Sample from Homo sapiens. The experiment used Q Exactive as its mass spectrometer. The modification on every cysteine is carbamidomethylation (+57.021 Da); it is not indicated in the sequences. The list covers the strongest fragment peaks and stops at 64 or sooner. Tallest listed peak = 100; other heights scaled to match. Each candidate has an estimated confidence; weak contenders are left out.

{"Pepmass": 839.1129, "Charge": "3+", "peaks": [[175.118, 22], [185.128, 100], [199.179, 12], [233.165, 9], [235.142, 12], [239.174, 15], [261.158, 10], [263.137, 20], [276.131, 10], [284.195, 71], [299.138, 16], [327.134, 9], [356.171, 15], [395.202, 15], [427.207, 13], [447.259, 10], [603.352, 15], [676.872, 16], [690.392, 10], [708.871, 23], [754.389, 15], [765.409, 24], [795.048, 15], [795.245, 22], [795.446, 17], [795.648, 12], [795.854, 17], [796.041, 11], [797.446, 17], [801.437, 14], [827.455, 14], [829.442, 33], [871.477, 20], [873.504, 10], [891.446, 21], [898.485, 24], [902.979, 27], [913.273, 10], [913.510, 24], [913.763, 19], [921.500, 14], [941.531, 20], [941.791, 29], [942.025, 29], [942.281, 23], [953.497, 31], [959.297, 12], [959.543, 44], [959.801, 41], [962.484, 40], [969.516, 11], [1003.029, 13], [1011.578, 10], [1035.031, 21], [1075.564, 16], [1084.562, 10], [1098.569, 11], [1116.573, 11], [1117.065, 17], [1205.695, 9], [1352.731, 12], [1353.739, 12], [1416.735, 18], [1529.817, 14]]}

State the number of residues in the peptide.
The peptide is 23 residues long.

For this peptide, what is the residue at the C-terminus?
It is arginine (R).

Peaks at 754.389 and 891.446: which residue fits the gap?
Observed 137.057, residue mass 137.059, matched to histidine (H).

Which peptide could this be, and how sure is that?
ALVYYTFGALGGNLIAHM[Oxidation]VLGYR
Chance of being right: 99%

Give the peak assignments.
175.12 y(1); 395.20 y(3); 754.39 y(6); 891.45 y(7); 962.48 y(8); 1075.56 y(9); 1416.74 y(13); 708.87 y(13)++; 1529.82 y(14); 765.41 y(14)++; 829.44 y(16)++; 902.98 y(17)++; 953.50 y(18)++; 1035.03 y(19)++; 1116.57 y(20)++; 185.13 b(2); 284.20 b(3); 447.26 b(4); 690.39 y(6)-CH4SO; 827.46 y(7)-CH4SO; 898.49 y(8)-CH4SO; 1011.58 y(9)-CH4SO; 1352.73 y(13)-CH4SO; 676.87 y(13)-CH4SO++; 797.45 y(16)-CH4SO++; 921.50 y(18)-CH4SO++; 1003.03 y(19)-CH4SO++; 1084.56 y(20)-CH4SO++; 235.14 VY-CO internal; 263.14 VY internal; 276.13 FGA internal; 299.14 YY-CO internal; 327.13 YY internal; 1117.07 y(20)++ 13C; 1353.74 y(13)-CH4SO 13C